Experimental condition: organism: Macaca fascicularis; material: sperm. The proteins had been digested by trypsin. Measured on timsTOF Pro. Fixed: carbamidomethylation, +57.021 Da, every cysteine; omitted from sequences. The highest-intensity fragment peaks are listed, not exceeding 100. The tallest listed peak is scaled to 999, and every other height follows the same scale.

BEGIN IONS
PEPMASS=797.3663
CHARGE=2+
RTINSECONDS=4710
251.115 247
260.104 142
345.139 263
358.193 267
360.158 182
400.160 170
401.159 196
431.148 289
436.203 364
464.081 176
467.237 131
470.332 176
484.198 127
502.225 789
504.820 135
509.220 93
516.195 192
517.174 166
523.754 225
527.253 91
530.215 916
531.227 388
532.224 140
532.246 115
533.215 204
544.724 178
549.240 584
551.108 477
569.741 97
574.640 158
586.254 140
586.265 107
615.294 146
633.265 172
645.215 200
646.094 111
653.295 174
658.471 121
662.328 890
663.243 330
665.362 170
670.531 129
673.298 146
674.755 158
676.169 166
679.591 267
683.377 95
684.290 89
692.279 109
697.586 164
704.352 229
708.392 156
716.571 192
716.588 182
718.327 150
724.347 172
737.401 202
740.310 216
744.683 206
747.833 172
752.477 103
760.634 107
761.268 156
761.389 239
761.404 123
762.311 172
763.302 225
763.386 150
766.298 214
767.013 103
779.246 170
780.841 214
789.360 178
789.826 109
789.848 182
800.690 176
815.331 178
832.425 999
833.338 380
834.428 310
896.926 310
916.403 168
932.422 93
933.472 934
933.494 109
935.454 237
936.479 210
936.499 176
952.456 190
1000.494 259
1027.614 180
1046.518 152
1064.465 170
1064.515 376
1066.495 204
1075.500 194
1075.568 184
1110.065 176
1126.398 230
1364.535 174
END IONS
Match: VEDWMTAVLNEMR [99%]
PTMs: none
Molecular formula: C68H108N18O22S2
Calculated mass: 1592.7327 Da
Bond coverage: 7 of 12
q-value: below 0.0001
Precursor neutral mass: 1592.718 Da
Residues the ladder does not order: E2-W4, N10-R13
Peaks accounted for: y8++ = 467.237 | a4 = 502.225 | y9-H2O++ = 523.754 | b4 = 530.215 | y4-H2O = 531.227 | y4-NH3 = 532.224 | y4 = 549.240 | y5 = 662.328 | y12++ = 747.833 | y6 = 761.404 | b6 = 762.311 | b7-H2O = 815.331 | y7 = 832.425 | b7 = 833.338 | b8 = 932.422 | y8 = 933.472 | y9-H2O = 1046.518 | y9 = 1064.515